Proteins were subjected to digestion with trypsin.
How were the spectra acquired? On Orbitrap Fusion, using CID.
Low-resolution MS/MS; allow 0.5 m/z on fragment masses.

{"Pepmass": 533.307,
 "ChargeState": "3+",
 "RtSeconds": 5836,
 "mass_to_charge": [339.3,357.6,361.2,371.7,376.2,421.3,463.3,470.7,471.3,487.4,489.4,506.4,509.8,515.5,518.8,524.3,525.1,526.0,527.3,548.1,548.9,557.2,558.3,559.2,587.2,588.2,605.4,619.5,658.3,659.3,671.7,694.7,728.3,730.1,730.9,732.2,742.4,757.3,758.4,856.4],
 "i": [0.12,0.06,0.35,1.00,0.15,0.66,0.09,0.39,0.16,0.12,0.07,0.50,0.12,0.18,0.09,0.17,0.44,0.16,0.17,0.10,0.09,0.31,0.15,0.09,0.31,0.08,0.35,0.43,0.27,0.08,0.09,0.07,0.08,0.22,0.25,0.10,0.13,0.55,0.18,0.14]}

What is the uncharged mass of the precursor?
Mass (neutral) 1596.899 Da, computed as (m/z − 1.00728) × 3.

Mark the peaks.
- y2 +WR, 361.2
- y4 +PE, 587.2
- y5 +A, 658.3
- y6 +V, 757.3
- y7 +V, 856.4
- b3 +(tmt)-YVL, 605.4
- b4 +H, 742.4
- b4^2+, 371.7
- b5^2+ +V, 421.3
- b6^2+ +V, 470.7
- b7^2+ +A, 506.4
- b9^2+ +PE, 619.5
- precursor-18^3+, 527.3
- y4 isotope, 588.2
- y5 isotope, 659.3
- y6 isotope, 758.4

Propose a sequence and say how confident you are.
(tmt)-YVLHVVAPEWR (very high)

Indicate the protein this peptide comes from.
Protein mono-ADP-ribosyltransferase PARP14 (PARP14, Q460N5), residues 1088 to 1098.

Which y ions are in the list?
y2, y4, y5, y6 and y7.